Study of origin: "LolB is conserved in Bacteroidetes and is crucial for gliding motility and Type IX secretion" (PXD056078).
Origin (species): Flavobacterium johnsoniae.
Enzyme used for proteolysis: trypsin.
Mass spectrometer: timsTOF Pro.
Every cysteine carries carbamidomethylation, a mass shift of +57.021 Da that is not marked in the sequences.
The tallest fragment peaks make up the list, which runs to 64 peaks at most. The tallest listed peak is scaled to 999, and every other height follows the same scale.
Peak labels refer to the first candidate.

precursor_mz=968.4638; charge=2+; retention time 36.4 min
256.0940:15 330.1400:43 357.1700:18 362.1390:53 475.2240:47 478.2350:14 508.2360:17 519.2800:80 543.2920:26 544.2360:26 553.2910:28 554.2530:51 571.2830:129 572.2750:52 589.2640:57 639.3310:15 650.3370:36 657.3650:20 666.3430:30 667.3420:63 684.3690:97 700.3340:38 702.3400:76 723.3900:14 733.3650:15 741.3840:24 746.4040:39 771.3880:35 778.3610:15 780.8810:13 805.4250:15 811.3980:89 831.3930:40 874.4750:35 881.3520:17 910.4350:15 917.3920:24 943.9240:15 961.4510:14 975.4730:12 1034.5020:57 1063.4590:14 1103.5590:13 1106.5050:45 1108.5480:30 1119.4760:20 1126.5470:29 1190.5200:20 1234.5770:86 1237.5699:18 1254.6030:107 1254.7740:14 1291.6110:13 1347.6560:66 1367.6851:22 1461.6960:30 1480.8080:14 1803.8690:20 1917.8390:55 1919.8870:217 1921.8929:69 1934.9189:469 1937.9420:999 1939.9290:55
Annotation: 519.2800 = y5, 746.4040 = y7 +NI, 874.4750 = y8 +Q, 1034.5020 = y9 +C, 1234.5770 = y11 +EA, 1347.6560 = y12 +L, 1461.6960 = y13 +N, 362.1390 = b3 +MTE, 475.2240 = b4 +I, 589.2640 = b5 +N, 702.3400 = b6 +L, 831.3930 = b7 +E, 1190.5200 = b10 +ACQ
Best candidate: MTEINLEACQNIDSAVK, 0.99
Modified residues: only the fixed ones; Molecular formula: C79H134N22O30S2; Theoretical neutral mass: 1934.9078 Da; Explained intensity: 17%; Cleavages seen: 9 of 16; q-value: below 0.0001; Precursor neutral mass: 1934.913 Da; Order not fixed by the main ion series: M1-E3, N11-I12, D13-K17